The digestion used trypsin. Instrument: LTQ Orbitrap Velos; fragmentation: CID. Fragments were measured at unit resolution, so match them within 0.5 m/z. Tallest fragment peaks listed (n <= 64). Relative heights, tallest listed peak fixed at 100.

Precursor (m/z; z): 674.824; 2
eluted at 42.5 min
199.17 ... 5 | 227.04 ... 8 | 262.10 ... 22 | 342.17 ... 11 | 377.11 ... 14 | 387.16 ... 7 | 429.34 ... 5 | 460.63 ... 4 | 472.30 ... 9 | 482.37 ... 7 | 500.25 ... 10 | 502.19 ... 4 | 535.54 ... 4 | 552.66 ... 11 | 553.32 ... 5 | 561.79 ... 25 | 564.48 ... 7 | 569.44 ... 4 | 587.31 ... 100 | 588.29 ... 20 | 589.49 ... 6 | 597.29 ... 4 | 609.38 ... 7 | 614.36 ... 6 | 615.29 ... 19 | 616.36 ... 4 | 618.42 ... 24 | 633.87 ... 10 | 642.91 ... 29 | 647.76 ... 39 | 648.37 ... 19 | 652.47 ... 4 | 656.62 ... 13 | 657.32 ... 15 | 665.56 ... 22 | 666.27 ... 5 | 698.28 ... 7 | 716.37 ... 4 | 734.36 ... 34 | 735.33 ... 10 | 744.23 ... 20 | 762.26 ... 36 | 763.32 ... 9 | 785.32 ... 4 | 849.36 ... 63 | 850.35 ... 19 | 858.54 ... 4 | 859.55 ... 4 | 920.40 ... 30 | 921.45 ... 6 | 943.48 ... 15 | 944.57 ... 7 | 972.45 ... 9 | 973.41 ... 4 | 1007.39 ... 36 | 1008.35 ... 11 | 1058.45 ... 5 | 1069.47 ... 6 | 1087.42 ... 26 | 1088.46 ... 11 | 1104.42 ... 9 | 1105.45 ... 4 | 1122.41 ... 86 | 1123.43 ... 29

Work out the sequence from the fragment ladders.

The precursor appears at m/z 674.824 with charge 2+; its neutral mass is 1347.633 Da.

y ions, from the C-terminus, starting at water plus a proton (19.018):
y2 262.10: +243.08 = maybe D + K/Q, or E + N, or G + W, or R + S; order not shown
y3 377.11: +115.01 = D
y5 587.31: +210.20 = maybe L/I + P; order not shown
y6 734.36: +147.05 = a mass that would fit F, or M(+15.99)
y7 849.36: +115.00 = D
y8 920.40: +71.04 = A
y9 1007.39: +86.99 = S
y10 1122.41: +115.02 = D
MH+ - last y ion: 226.23 = maybe E + P, or L/I + L/I; order not shown

Start at 1.007 (a proton) and follow the b series from the N-terminus:
b2 227.04: +226.03 = maybe E + P, or L/I + L/I; order not shown
b3 342.17: +115.13 = D
b4 429.34: +87.17 = S
b5 500.25: +70.91 = A
b6 615.29: +115.04 = D
b7 762.26: +146.97 = a mass that would fit F, or M(+15.99)
b9 972.45: +210.19 = maybe L/I + P; order not shown
b10 1087.42: +114.97 = D
From: last b ion; to: whole peptide (MH+ - H2O); difference: 243.21 = maybe D + K/Q, or E + N, or G + W, or R + S; order not shown

That gives (226.03 Da)DSAD(146.97 Da)(210.19 Da)D(243.08 Da); these steps do not settle the rest.

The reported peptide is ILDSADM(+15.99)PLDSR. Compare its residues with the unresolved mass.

226.03 = IL (calculated 226.168)
146.97 = M(+15.99) (calculated 147.035)
210.19 = PL (calculated 210.137)
243.08 = SR (calculated 243.133)
Its calculated mass is 1347.634 Da, and the precursor gives 1347.633.

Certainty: secure, 99%
Identified fragments: 262.10 [y2+], 377.11 [y3+], 587.31 [y5+], 734.36 [y6+], 849.36 [y7+], 920.40 [y8+], 460.63 [y8++], 1007.39 [y9+], 1122.41 [y10+], 561.79 [y10++], 618.42 [y11++], 227.04 [b2+], 342.17 [b3+], 429.34 [b4+], 500.25 [b5+], 615.29 [b6+], 762.26 [b7+], 972.45 [b9+], 1087.42 [b10+], 716.37 [y6-H2O+], 1104.42 [y10-H2O+], 552.66 [y10-H2O++], 597.29 [b6-H2O+], 744.23 [b7-H2O+], 1069.47 [b10-H2O+], 199.17 [a2+], 472.30 [a5+], 588.29 [y5+ 13C], 616.36 [b6+ 13C], 735.33 [y6+ 13C], 763.32 [b7+ 13C], 850.35 [y7+ 13C], 921.45 [y8+ 13C], 973.41 [b9+ 13C], 1008.35 [y9+ 13C], 1088.46 [b10+ 13C], 1123.43 [y10+ 13C]